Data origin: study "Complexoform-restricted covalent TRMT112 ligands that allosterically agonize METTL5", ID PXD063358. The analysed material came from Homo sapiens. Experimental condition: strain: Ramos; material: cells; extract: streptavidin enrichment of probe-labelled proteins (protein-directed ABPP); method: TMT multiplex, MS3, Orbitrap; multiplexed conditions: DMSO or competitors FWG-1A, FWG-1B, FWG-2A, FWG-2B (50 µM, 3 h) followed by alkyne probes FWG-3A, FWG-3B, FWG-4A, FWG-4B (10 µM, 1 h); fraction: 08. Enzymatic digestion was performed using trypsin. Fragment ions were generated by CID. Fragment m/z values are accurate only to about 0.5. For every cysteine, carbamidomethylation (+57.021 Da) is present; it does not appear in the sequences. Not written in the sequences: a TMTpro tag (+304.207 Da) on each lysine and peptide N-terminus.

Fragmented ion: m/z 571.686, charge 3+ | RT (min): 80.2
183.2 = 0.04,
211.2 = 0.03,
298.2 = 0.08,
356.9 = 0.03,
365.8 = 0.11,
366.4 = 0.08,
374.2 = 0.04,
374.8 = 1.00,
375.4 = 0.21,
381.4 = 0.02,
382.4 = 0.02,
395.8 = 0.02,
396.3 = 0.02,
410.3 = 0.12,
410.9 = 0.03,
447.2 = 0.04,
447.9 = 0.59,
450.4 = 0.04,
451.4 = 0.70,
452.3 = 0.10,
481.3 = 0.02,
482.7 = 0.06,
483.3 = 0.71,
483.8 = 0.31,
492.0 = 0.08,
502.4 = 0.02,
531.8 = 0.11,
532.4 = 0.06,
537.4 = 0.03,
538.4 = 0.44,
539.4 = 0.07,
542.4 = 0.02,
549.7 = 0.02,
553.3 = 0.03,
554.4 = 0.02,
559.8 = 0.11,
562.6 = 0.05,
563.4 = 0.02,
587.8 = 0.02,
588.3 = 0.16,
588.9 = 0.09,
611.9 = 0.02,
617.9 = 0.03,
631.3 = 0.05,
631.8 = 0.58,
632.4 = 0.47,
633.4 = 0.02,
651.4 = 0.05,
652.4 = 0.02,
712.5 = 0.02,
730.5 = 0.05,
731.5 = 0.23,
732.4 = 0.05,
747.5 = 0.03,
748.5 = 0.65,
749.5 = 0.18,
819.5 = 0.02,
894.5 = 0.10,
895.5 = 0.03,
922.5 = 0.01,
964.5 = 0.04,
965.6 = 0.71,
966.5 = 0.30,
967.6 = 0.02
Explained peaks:
451.4  y1 +K
538.4  y2 +S
651.4  y3 +L
748.5  y4 +P
374.8  y4++
819.5  y5 +A
410.3  y5++
492.0  y6++ +Y
632.4  b3 +EVV
731.5  b4 +V
894.5  b5 +Y
447.9  b5++
965.6  b6 +A
483.3  b6++
531.8  b7++ +P
588.3  b8++ +L
631.8  b9++ +S
730.5  y4-H2O
964.5  y6-H2O
452.3  y1 13C
539.4  y2 13C
652.4  y3 13C
732.4  b4 13C
749.5  y4 13C
895.5  b5 13C
966.5  b6 13C
Assignment: EVVVYAPLSK
Confidence: 99%
Calculated monoisotopic mass: 1712.0370 Da; Share of listed intensity explained: 80%; Bonds covered: 7 of 9; From protein: Lymphoid-specific helicase (HELLS, Q9NRZ9); Residues: 465-474; Species: Homo sapiens